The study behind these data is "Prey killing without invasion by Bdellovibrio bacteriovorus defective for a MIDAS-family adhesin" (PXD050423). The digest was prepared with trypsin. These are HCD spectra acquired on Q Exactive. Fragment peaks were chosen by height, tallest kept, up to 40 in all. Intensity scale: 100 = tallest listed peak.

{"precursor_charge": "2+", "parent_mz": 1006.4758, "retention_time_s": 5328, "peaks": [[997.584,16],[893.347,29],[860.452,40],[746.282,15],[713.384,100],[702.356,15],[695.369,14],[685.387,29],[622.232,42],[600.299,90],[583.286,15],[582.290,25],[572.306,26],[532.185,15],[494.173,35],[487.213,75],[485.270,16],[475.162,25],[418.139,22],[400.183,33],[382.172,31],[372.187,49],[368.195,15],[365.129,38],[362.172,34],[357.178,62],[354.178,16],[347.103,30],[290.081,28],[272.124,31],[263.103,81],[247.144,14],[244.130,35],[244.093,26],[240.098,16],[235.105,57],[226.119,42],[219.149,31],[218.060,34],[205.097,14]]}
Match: DKQDLIFGC[+57.0215]EQGVDFVAA
Assignment confidence: highly likely, 90%
Formula: C88H134N22O30S
Calculated mass: 2010.9357 Da
Intensity explained: 64%
Bond coverage: 6 of 17
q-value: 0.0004
Order not fixed by the main ion series: D1-K2, G8-A18
Fragment annotation: 713.384 -> b6; 600.299 -> b5; 487.213 -> b4; 357.178 -> internal QDL; 372.187 -> b3; 226.119 -> b2-H2O; 860.452 -> b7; 365.129 -> internal FGC[+57.0215]; 244.130 -> b2; 494.173 -> internal FGC[+57.0215]E; 362.172 -> internal VDF; 400.183 -> internal QGVD; 272.124 -> internal GVD; 347.103 -> internal GC[+57.0215]E; 685.387 -> a6; 572.306 -> a5; 582.290 -> b5-H2O; 475.162 -> internal GC[+57.0215]EQ; 418.139 -> internal C[+57.0215]EQ; 485.270 -> internal KQDL; 354.178 -> b3-H2O; 695.369 -> b6-H2O